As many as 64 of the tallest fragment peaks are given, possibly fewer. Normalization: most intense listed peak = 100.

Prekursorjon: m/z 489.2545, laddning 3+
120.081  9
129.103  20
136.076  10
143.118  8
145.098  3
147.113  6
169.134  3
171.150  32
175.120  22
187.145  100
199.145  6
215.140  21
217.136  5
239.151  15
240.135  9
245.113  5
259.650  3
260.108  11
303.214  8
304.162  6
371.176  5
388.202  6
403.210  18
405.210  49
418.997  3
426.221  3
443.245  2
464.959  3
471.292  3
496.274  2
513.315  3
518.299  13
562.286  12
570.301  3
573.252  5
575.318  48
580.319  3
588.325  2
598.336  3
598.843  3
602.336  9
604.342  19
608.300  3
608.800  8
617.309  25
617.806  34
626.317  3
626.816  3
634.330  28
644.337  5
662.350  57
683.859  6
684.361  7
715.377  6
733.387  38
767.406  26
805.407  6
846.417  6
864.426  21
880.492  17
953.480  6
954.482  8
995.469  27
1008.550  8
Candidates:
#1 TLQKMMASGLTER (99%)
Protein match: ATP-binding cassette sub-family F member 2 (ABCF2, Q9UG63); Protein positions: 362-374; Taxon: Homo sapiens; Neutral mass: 1464.742 Da
Peaks accounted for:
175.120 → y1 +R
304.162 → y2 +E
405.210 → y3 +T
518.299 → y4 +L
259.650 → y4^2+
575.318 → y5 +G
662.350 → y6 +S
864.426 → y8 +MA
995.469 → y9 +M
562.286 → y10^2+ +K
626.317 → y11^2+ +Q
215.140 → b2 +TL
471.292 → b4 +QK
602.336 → b5 +M
644.337 → y6-H2O
846.417 → y8-H2O
617.309 → y11-H2O^2+
617.806 → y11-NH3^2+
187.145 → a2
733.387 → precursor^2+
388.202 → internal-QKM
626.816 → y11^2+ M+1

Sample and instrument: Derived from Homo sapiens. The digesting enzyme was trypsin. Fragmentation | HCD.